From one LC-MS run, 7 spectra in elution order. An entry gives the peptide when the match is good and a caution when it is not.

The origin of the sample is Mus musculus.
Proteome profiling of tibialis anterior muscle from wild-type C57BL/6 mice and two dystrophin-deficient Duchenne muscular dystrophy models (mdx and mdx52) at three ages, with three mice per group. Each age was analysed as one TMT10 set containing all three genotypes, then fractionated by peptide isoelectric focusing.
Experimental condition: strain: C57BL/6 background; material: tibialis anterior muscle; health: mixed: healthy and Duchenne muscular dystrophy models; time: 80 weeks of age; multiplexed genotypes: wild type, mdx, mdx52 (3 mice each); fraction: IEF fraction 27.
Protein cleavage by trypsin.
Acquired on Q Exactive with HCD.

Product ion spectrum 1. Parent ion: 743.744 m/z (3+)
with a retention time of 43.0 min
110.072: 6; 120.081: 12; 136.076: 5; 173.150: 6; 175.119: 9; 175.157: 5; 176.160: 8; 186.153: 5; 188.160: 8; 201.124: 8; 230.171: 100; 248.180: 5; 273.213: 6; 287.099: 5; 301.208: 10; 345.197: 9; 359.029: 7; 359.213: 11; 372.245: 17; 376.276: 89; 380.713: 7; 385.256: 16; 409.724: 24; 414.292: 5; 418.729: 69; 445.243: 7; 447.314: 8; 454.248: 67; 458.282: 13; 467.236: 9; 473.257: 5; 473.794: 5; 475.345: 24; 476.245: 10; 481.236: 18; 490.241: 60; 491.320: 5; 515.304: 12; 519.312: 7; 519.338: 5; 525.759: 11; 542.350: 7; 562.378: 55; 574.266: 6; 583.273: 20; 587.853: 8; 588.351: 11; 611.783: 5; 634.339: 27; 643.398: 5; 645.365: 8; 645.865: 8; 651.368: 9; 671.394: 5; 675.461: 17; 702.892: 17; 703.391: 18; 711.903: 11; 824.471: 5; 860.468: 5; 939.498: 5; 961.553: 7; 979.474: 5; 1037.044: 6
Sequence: [TMT6plex]-EVMK[TMT6plex]LDDDETFAK[TMT6plex] via the M+1 peak
Conf.: 99%
Modifications: a TMT 6/10/11-plex tag on the N-terminus, a TMT 6/10/11-plex tag on K4 and a TMT 6/10/11-plex tag on K13
Cleavages seen: 8 of 12
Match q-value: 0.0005
Protein: Supervillin (Svil, Q8K4L3)
Position in protein: 1254-1266
Organism: Mus musculus
Measured neutral mass: 2228.210 Da (M+1 peak)
Assignments: {"imm. F": 120.08, "whole tag": 230.17, "b1": 359.21, "y1": 376.28, "y2": 447.31, "b2": 458.28, "b4 2+": 473.79, "b6 2+": 587.85, "b6 2+ iso1": 588.35, "b7 2+": 645.37, "b7 2+ iso1": 645.87, "y5": 824.47, "y6": 939.50}

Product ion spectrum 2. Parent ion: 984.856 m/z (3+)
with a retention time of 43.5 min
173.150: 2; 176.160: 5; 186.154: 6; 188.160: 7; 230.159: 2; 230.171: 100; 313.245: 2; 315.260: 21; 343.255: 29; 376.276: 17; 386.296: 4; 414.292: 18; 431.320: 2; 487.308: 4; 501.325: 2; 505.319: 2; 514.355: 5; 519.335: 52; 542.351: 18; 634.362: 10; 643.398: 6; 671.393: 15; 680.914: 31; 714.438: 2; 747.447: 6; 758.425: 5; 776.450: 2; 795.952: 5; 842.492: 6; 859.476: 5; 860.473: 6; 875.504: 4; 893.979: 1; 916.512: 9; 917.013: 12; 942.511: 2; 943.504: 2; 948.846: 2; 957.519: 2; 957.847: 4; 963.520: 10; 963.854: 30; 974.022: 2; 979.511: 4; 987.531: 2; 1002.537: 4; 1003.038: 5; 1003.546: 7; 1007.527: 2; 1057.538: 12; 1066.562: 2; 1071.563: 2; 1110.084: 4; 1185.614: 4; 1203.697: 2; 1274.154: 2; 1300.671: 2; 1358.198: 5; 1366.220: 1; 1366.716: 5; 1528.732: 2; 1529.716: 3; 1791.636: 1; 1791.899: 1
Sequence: [TMT6plex]-LAQESTM[Oxidation]DVE[Methyl]NDK[TMT6plex]QQLDE[Methyl]K[TMT6plex]
Conf.: 70%
Other contenders: [TMT6plex]-LAQESTM[Oxidation]DVEND[Methyl]K[TMT6plex]QQLDE[Methyl]K[TMT6plex], 15%
Protein: Myosin-1 (Myh1, Q5SX40)
Position in protein: 1068-1086
Organism: Mus musculus
Measured neutral mass: 2951.546 Da
Assignments for the first candidate: {"whole tag": 230.17, "a1": 315.26, "b1": 343.26, "y1": 376.28, "a2": 386.30, "b2": 414.29, "y2-H2O": 501.33, "a3": 514.36, "y2": 519.34, "b3": 542.35, "y3": 634.36, "a4": 643.40, "b4": 671.39, "y7 2+": 680.91, "y4": 747.45, "b5": 758.43, "b6": 859.48, "y5": 875.50, "y11 2+": 916.51, "y11 2+ iso1": 917.01, "b7-CH4SO": 942.51, "prec-CH4SO 3+": 963.52, "prec-CH4SO 3+ iso1": 963.85, "y12 2+": 974.02, "b8-CH4SO": 1057.54, "b12-CH4SO": 1528.73}

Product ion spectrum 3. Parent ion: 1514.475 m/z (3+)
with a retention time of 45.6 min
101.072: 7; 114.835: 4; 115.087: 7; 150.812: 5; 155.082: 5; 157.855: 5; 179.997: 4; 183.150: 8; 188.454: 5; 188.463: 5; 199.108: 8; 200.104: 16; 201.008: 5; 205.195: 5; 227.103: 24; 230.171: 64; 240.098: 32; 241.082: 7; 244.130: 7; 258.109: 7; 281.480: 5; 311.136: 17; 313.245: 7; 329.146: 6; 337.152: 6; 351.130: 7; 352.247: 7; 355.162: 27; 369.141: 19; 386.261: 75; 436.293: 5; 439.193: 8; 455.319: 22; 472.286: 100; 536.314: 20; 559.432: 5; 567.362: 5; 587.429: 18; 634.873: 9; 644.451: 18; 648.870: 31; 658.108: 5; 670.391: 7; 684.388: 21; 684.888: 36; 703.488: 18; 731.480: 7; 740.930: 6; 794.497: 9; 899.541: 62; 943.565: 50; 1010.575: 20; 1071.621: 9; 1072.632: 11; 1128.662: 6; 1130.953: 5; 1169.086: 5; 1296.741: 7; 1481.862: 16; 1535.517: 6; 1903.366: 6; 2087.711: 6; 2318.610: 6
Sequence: [TMT6plex]-K[TMT6plex]GSPDQPQALPLPEQAQEQAQEQAQEQVQPK[TMT6plex]PLES via the M+2 peak
Conf.: 85%
Modifications: a TMT 6/10/11-plex tag on the N-terminus, a TMT 6/10/11-plex tag on K1 and a TMT 6/10/11-plex tag on K31
Cleavages seen: 9 of 34
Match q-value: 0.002
Protein: Apolipoprotein A-IV (Apoa4, P06728)
Position in protein: 361-395
Organism: Mus musculus
Measured neutral mass: 4540.403 Da (M+2 peak)
Assignments: {"imm. Q": 101.07, "int PE-CO": 199.11, "int QA": 200.10, "int PE": 227.10, "whole tag": 230.17, "int EQ-H2O": 240.10, "int EQ": 258.11, "int EQA-H2O": 311.14, "int EQA": 329.15, "int PEQ-H2O": 337.15, "int PEQ": 355.16, "int PK[TMT6plex]": 455.32, "b5 2+": 472.29, "b6 2+": 536.31, "a1": 559.43, "b1": 587.43, "b2": 644.45, "b8 2+": 648.87, "b9 2+": 684.39, "b9 2+ iso1": 684.89, "a3": 703.49, "b3": 731.48, "b10 2+": 740.93, "int PK[TMT6plex]PLE": 794.50, "y6": 899.54, "b5": 943.57, "y7-NH3": 1010.58, "b6": 1071.62, "b6 iso1": 1072.63, "b8": 1296.74}

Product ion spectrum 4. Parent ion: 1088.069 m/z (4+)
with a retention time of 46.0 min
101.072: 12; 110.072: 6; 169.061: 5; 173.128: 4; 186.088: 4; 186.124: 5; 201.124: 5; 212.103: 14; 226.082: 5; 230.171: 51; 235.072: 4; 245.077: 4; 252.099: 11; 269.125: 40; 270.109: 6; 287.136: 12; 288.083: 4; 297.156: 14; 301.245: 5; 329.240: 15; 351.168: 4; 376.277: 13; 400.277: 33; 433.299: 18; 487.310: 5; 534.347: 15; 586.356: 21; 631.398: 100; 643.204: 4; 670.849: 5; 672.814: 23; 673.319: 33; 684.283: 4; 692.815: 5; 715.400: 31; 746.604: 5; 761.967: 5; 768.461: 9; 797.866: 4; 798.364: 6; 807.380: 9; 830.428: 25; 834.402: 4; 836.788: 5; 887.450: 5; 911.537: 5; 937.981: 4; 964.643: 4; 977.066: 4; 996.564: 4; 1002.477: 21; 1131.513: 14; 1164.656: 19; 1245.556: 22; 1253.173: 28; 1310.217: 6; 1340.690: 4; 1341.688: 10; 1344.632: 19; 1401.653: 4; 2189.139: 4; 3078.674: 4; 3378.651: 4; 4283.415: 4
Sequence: [TMT6plex]-VAWEDGDENVGQTVIPAQEEEGIEK[TMT6plex]PAEVHPTGK[TMT6plex] via the M+3 peak
Conf.: 70%
Other contenders: [TMT6plex]-VAWEDGDENVGQTVIPAQ[Deamidated]EEEGIEK[TMT6plex]PAEVHPTGK[TMT6plex] via the M+2 peak, 25%
Protein: DDRGK domain-containing protein 1 (Ddrgk1, Q80WW9)
Position in protein: 84-117
Organism: Mus musculus
Measured neutral mass: 4348.247 Da (M+3 peak)
Assignments for the first candidate: {"imm. Q": 101.07, "imm. H": 110.07, "int TV-CO": 173.13, "int GQ": 186.09, "int TV": 201.12, "whole tag": 230.17, "int ED": 245.08, "int GQT-H2O": 269.13, "int GQT": 287.14, "int DGD": 288.08, "int PAQ": 297.16, "a1": 301.25, "b1": 329.24, "y1": 376.28, "b2": 400.28, "y2": 433.30, "int EK[TMT6plex]": 487.31, "y3": 534.35, "b3": 586.36, "y4": 631.40, "int PAQEEE": 684.28, "b4": 715.40, "y5": 768.46, "b5": 830.43, "b6": 887.45, "y7": 996.56, "b7": 1002.48, "b8": 1131.51, "y9": 1164.66, "b9": 1245.56, "b10": 1344.63, "b11": 1401.65}

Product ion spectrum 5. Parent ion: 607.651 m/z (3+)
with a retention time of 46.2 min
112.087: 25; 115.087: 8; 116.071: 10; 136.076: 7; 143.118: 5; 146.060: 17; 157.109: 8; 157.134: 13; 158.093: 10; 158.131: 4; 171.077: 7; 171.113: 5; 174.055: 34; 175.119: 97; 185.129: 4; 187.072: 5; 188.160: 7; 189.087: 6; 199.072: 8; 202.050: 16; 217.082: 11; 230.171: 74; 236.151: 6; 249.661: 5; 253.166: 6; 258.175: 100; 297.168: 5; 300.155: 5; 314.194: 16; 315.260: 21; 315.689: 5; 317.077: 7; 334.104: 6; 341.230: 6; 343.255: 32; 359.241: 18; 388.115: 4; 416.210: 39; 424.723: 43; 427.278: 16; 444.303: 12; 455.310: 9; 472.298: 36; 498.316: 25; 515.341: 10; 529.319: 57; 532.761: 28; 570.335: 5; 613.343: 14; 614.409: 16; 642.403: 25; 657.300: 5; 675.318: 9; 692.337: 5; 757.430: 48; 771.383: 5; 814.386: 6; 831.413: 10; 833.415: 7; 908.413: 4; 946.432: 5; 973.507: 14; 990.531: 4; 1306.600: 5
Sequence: [TMT6plex]-LEGLDTDW[Dioxidation]DALRR
Conf.: 90%
Modifications: a TMT 6/10/11-plex tag on the N-terminus and dioxidation on W8
Cleavages seen: 10 of 12
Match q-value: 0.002
Protein: Spectrin beta chain, erythrocytic (Sptb, P15508)
Position in protein: 1135-1147
Organism: Mus musculus
Measured neutral mass: 1819.931 Da
Assignments: {"imm. R-NH3": 112.09, "int GL-CO": 143.12, "y1-H2O": 157.11, "int AL-CO": 157.13, "y1-NH3": 158.09, "int GL": 171.11, "y1": 175.12, "int AL": 185.13, "int EG": 187.07, "int DT-CO": 189.09, "int DT-H2O": 199.07, "int DT": 217.08, "whole tag": 230.17, "y4-NH3 2+": 249.66, "y4 2+": 258.18, "int EGL": 300.16, "y2-NH3": 314.19, "a1": 315.26, "y5 2+": 315.69, "int DW[Dioxidation]": 334.10, "int ALR": 341.23, "b1": 343.26, "y6-NH3 2+": 416.21, "y6 2+": 424.72, "y3-NH3": 427.28, "y3": 444.30, "b2": 472.30, "y4-NH3": 498.32, "y4": 515.34, "b3": 529.32, "y8 2+": 532.76, "y5-NH3": 613.34, "a4": 614.41, "b4": 642.40, "b5": 757.43, "y6-NH3": 831.41, "y7-NH3": 946.43, "b7": 973.51, "b9": 1306.60}

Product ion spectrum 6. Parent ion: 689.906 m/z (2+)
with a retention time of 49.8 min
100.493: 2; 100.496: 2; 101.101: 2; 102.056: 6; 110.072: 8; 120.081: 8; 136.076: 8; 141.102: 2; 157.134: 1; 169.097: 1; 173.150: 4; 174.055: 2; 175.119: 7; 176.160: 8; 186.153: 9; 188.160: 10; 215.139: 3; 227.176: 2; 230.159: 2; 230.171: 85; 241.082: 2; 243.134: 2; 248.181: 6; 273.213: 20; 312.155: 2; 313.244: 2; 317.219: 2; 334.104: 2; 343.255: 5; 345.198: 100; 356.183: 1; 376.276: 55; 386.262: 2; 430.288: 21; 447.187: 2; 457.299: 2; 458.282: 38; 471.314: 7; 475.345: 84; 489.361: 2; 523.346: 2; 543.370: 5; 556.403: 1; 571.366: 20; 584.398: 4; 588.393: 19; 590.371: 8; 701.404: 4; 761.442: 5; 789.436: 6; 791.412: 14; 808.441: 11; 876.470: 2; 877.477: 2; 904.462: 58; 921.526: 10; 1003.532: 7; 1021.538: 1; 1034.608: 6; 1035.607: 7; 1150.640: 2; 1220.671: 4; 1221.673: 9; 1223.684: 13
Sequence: [TMT6plex]-DILW[Dioxidation]DVK[TMT6plex]
Conf.: 90%
Modifications: a TMT 6/10/11-plex tag on the N-terminus, dioxidation on W4 and a TMT 6/10/11-plex tag on K7
Cleavages seen: 6 of 6
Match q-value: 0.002
Protein: Probable leucine--tRNA ligase, mitochondrial (Lars2, Q8VDC0)
Position in protein: 674-680
Organism: Mus musculus
Measured neutral mass: 1377.797 Da
Assignments: {"int IL": 227.18, "whole tag": 230.17, "int W[Dioxidation]D": 334.10, "b1": 345.20, "y1": 376.28, "a2": 430.29, "int LW[Dioxidation]D": 447.19, "b2": 458.28, "y2": 475.35, "a3": 543.37, "b3": 571.37, "y3": 590.37, "a4": 761.44, "b4": 789.44, "y4-NH3": 791.41, "y4": 808.44, "a5": 876.47, "a5 iso1": 877.48, "b5": 904.46, "y5": 921.53, "b6": 1003.53, "y6": 1034.61, "y6 iso1": 1035.61}

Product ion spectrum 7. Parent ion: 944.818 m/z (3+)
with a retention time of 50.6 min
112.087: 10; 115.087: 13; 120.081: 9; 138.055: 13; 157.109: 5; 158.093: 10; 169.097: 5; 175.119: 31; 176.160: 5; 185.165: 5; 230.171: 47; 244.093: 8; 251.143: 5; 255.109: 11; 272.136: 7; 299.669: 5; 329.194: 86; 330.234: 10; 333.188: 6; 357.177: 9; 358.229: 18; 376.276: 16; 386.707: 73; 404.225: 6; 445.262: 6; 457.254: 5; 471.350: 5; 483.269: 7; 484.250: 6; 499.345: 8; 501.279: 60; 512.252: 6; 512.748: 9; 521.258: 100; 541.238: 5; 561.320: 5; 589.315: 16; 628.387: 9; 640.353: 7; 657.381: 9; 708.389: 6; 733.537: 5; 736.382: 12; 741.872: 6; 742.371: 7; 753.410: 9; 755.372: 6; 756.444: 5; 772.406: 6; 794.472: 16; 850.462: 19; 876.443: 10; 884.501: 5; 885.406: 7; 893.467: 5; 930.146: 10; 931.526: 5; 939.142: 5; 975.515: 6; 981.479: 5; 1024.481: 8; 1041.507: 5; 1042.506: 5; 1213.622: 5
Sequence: [TMT6plex]-QSGSFRVLQDLVN[Deamidated]DGPDDRPAGTR via the M+2 peak
Conf.: 40%
Other contenders: [TMT6plex]-QSGSFRVLQ[Deamidated]DLVNDGPDDRPAGTR via the M+2 peak, 40%; [TMT6plex]-QSGSFRVLQDLVNDGPDDRPAGTR via the M+3 peak, 10%
Protein: PDZ and LIM domain protein 3 (Pdlim3, O70209)
Position in protein: 201-224
Organism: Mus musculus
Measured neutral mass: 2831.432 Da (M+2 peak)
Assignments for the first candidate: {"imm. R-NH3": 112.09, "imm. F": 120.08, "y1-H2O": 157.11, "y1-NH3": 158.09, "int PA": 169.10, "y1": 175.12, "whole tag": 230.17, "int QD": 244.09, "y5 2+": 251.14, "int DR": 272.14, "y6 2+": 329.19, "a1": 330.23, "y3": 333.19, "int LQD": 357.18, "b1": 358.23, "y7 2+": 386.71, "y4": 404.23, "b2": 445.26, "y5-H2O": 483.27, "y5-NH3": 484.25, "y5": 501.28, "y10-H2O 2+": 512.25, "y10-NH3 2+": 512.75, "y10 2+": 521.26, "a4": 561.32, "b4": 589.32, "y6-NH3": 640.35, "y6": 657.38, "a5": 708.39, "b5": 736.38, "y7": 772.41, "y10-NH3": 1024.48, "y10": 1041.51, "y10 iso1": 1042.51}